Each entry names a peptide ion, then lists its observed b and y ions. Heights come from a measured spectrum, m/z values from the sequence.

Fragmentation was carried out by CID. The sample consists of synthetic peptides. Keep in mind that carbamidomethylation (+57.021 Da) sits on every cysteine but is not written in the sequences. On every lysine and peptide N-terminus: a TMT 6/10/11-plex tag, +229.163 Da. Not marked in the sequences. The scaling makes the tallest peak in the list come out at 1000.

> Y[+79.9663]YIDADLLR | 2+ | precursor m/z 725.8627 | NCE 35
```text
picco 288.20: 50 (y_2)
picco 401.29: 520 (y_3)
picco 473.20: 60 (b_1)
picco 489.77: 60 (y_8(2+))
picco 516.31: 60 (y_4)
picco 587.35: 850 (y_5)
picco 636.26: 120 (b_2)
picco 702.38: 230 (y_6)
picco 749.35: 100 (b_3)
picco 815.46: 40 (y_7)
picco 864.37: 1000 (b_4)
picco 935.41: 70 (b_5)
picco 978.53: 90 (y_8)
picco 1050.44: 670 (b_6)
picco 1163.52: 100 (b_7)
picco 1276.61: 110 (b_8)
```

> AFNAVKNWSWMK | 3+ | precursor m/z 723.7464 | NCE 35
```text
picco 301.21: 200 (b_1)
picco 376.28: 400 (y_1)
picco 448.28: 125 (b_2)
picco 507.32: 450 (y_2)
picco 545.34: 650 (b_6(2+))
picco 562.32: 200 (b_3)
picco 602.37: 950 (b_7(2+))
picco 633.36: 275 (b_4)
picco 693.40: 600 (y_3)
picco 695.41: 1000 (b_8(2+))
picco 732.42: 175 (b_5)
picco 738.92: 625 (b_9(2+))
picco 768.94: 250 (y_8(2+))
picco 780.43: 750 (y_4)
picco 804.46: 200 (y_9(2+))
picco 831.96: 275 (b_10(2+))
picco 861.48: 350 (y_10(2+))
picco 897.48: 475 (b_11(2+))
picco 935.02: 525 (y_11(2+))
picco 966.51: 275 (y_5)
picco 1080.55: 300 (y_6)
picco 1089.68: 50 (b_6)
picco 1437.81: 50 (y_7)
```

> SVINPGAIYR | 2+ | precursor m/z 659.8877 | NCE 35
```text
picco 317.20: 400 (b_1)
picco 338.18: 70 (y_2)
picco 416.27: 550 (b_2)
picco 451.27: 50 (y_3)
picco 452.26: 10 (y_8(2+))
picco 501.79: 90 (y_9(2+))
picco 522.30: 50 (y_4)
picco 529.35: 520 (b_3)
picco 579.32: 60 (y_5)
picco 643.40: 1000 (b_4)
picco 676.38: 600 (y_6)
picco 740.45: 30 (b_5)
picco 790.42: 530 (y_7)
picco 797.47: 160 (b_6)
picco 868.51: 700 (b_7)
picco 903.50: 670 (y_8)
picco 981.59: 490 (b_8)
picco 1002.57: 390 (y_9)
picco 1144.66: 360 (b_9)
```

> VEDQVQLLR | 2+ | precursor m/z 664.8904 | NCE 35
```text
picco 288.20: 20 (y_2)
picco 329.24: 130 (b_1)
picco 401.29: 150 (y_3)
picco 458.28: 190 (b_2)
picco 529.35: 60 (y_4)
picco 573.31: 1000 (b_3)
picco 628.41: 60 (y_5)
picco 701.37: 260 (b_4)
picco 756.47: 810 (y_6)
picco 800.44: 200 (b_5)
picco 871.50: 200 (y_7)
picco 928.49: 270 (b_6)
picco 1000.54: 250 (y_8)
picco 1041.58: 210 (b_7)
picco 1154.66: 250 (b_8)
```

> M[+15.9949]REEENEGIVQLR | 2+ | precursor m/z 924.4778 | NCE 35
```text
picco 377.21: 54 (b_1)
picco 416.26: 27 (y_3)
picco 515.33: 54 (y_4)
picco 533.31: 81 (b_2)
picco 662.35: 81 (b_3)
picco 667.32: 27 (b_9(2+))
picco 685.44: 1000 (y_6)
picco 736.38: 135 (y_12(2+))
picco 780.88: 108 (b_11(2+))
picco 791.39: 432 (b_4)
picco 814.48: 324 (y_7)
picco 837.42: 189 (b_12(2+))
picco 928.52: 243 (y_8)
picco 1034.48: 27 (b_6)
picco 1057.56: 459 (y_9)
picco 1163.52: 459 (b_7)
picco 1186.61: 216 (y_10)
picco 1315.65: 216 (y_11)
picco 1333.63: 27 (b_9)
picco 1432.69: 54 (b_10)
picco 1471.75: 54 (y_12)
picco 1560.75: 27 (b_11)
picco 1673.84: 243 (b_12)
```

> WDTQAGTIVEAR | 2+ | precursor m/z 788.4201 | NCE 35
```text
picco 246.16: 190 (y_2)
picco 375.20: 20 (y_3)
picco 416.25: 180 (b_1)
picco 472.76: 20 (y_9(2+))
picco 474.27: 40 (y_4)
picco 531.28: 870 (b_2)
picco 587.35: 50 (y_5)
picco 632.32: 100 (b_3)
picco 688.40: 40 (y_6)
picco 745.42: 190 (y_7)
picco 760.38: 290 (b_4)
picco 816.46: 190 (y_8)
picco 831.42: 170 (b_5)
picco 888.44: 100 (b_6)
picco 944.52: 130 (y_9)
picco 989.49: 190 (b_7)
picco 1045.56: 1000 (y_10)
picco 1102.57: 180 (b_8)
picco 1160.59: 350 (y_11)
picco 1201.64: 170 (b_9)
picco 1330.68: 410 (b_10)
picco 1401.72: 110 (b_11)
```

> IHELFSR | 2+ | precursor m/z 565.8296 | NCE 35
```text
picco 175.12: 90 (y_1)
picco 262.15: 40 (y_2)
picco 343.25: 420 (b_1)
picco 361.72: 360 (b_4(2+))
picco 394.71: 120 (y_6(2+))
picco 409.22: 70 (y_3)
picco 435.26: 110 (b_5(2+))
picco 478.77: 140 (b_6(2+))
picco 480.31: 320 (b_2)
picco 522.30: 860 (y_4)
picco 609.36: 820 (b_3)
picco 651.35: 210 (y_5)
picco 722.44: 350 (b_4)
picco 788.40: 1000 (y_6)
picco 869.51: 250 (b_5)
picco 956.54: 180 (b_6)
```

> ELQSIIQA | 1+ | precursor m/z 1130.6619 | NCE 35
```text
picco 331.20: 10 (y_3)
picco 359.21: 40 (b_1)
picco 444.28: 10 (y_4)
picco 472.30: 80 (b_2)
picco 600.36: 210 (b_3)
picco 659.37: 40 (y_6)
picco 687.39: 340 (b_4)
picco 772.46: 160 (y_7)
picco 800.47: 760 (b_5)
picco 913.56: 940 (b_6)
picco 1041.61: 1000 (b_7)
```

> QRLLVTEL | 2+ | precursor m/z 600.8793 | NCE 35
```text
picco 358.23: 20 (b_1)
picco 362.19: 40 (y_3)
picco 370.75: 90 (b_4(2+))
picco 420.29: 130 (b_5(2+))
picco 461.26: 50 (y_4)
picco 470.81: 190 (b_6(2+))
picco 514.33: 50 (b_2)
picco 535.33: 1000 (b_7(2+))
picco 627.41: 20 (b_3)
picco 740.50: 60 (b_4)
picco 839.57: 150 (b_5)
picco 843.53: 30 (y_7)
picco 940.61: 40 (b_6)
picco 1069.66: 30 (b_7)
```

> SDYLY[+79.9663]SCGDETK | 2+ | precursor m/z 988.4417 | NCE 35
```text
picco 317.20: 70 (b_1)
picco 376.28: 300 (y_1)
picco 432.23: 1000 (b_2)
picco 477.32: 250 (y_2)
picco 595.29: 280 (b_3)
picco 606.37: 870 (y_3)
picco 691.30: 20 (y_9(2+))
picco 708.38: 260 (b_4)
picco 721.39: 60 (y_4)
picco 772.83: 10 (y_10(2+))
picco 778.41: 230 (y_5)
picco 938.45: 740 (y_6)
picco 951.41: 420 (b_5)
picco 1025.48: 460 (y_7)
picco 1038.44: 60 (b_6)
picco 1198.47: 80 (b_7)
picco 1255.49: 50 (b_8)
picco 1268.51: 310 (y_8)
picco 1370.52: 890 (b_9)
picco 1381.59: 210 (y_9)
picco 1499.56: 130 (b_10)
picco 1544.65: 680 (y_10)
picco 1600.61: 60 (b_11)
picco 1659.68: 60 (y_11)
```

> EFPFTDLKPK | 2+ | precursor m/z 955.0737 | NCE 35
```text
picco 359.21: 310 (b_1)
picco 376.28: 110 (y_1)
picco 473.33: 790 (y_2)
picco 506.28: 550 (b_2)
picco 580.38: 30 (y_6(2+))
picco 603.33: 50 (b_3)
picco 653.91: 30 (y_7(2+))
picco 702.44: 330 (y_8(2+))
picco 718.91: 250 (b_8(2+))
picco 750.40: 80 (b_4)
picco 767.44: 50 (b_9(2+))
picco 775.97: 670 (y_9(2+))
picco 830.59: 140 (y_3)
picco 851.45: 120 (b_5)
picco 943.67: 880 (y_4)
picco 966.48: 1000 (b_6)
picco 1058.70: 160 (y_5)
picco 1079.56: 210 (b_7)
picco 1159.75: 130 (y_6)
picco 1306.81: 70 (y_7)
picco 1403.87: 860 (y_8)
picco 1436.82: 840 (b_8)
picco 1550.93: 240 (y_9)
```

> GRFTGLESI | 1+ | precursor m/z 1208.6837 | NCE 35
```text
picco 443.29: 80 (b_2)
picco 590.36: 30 (b_3)
picco 691.41: 20 (b_4)
picco 748.43: 60 (b_5)
picco 766.40: 10 (y_7)
picco 861.51: 130 (b_6)
picco 922.50: 30 (y_8)
picco 990.56: 1000 (b_7)
picco 1077.59: 410 (b_8)
```

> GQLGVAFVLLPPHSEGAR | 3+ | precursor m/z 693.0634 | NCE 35
```text
picco 328.66: 40 (y_6(2+))
picco 377.19: 20 (y_7(2+))
picco 425.71: 310 (y_8(2+))
picco 482.25: 30 (y_9(2+))
picco 519.25: 30 (y_5)
picco 585.36: 30 (b_4)
picco 588.33: 20 (y_11(2+))
picco 656.31: 40 (y_6)
picco 661.86: 40 (y_12(2+))
picco 684.42: 50 (b_5)
picco 753.36: 70 (y_7)
picco 755.46: 180 (b_6)
picco 779.97: 10 (b_13(2+))
picco 831.97: 20 (y_16(2+))
picco 850.42: 1000 (y_8)
picco 888.01: 20 (b_15(2+))
picco 902.53: 170 (b_7)
picco 952.04: 10 (b_17(2+))
picco 963.50: 110 (y_9)
picco 1001.60: 120 (b_8)
picco 1076.58: 60 (y_10)
picco 1114.68: 80 (b_9)
picco 1227.77: 90 (b_10)
```